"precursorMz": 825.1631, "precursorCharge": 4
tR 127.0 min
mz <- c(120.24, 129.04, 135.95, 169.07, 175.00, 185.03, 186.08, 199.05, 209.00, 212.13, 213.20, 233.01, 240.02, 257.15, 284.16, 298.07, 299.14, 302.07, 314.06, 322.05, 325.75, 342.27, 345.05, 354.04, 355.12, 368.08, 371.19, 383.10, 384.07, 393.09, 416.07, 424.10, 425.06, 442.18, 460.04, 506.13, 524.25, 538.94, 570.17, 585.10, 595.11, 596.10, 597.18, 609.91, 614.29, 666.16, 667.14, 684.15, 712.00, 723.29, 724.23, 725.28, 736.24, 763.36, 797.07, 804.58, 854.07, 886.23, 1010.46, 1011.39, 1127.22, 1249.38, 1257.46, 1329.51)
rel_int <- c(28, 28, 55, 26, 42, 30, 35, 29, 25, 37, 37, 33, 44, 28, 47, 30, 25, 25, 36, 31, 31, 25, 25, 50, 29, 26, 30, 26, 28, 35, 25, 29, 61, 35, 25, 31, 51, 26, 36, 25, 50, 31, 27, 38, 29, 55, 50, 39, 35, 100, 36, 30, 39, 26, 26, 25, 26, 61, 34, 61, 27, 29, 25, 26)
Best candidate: no peptide assigned

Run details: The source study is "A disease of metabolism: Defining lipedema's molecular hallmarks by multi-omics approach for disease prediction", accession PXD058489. Source organism: Homo sapiens. Experimental condition: run type: fraction series; material: subcutaneous adipose tissue; fraction: gel slice 1. Proteolytic enzyme: trypsin. What were the spectra measured on? Orbitrap Fusion Lumos. Fragment tolerance: 0.5 m/z.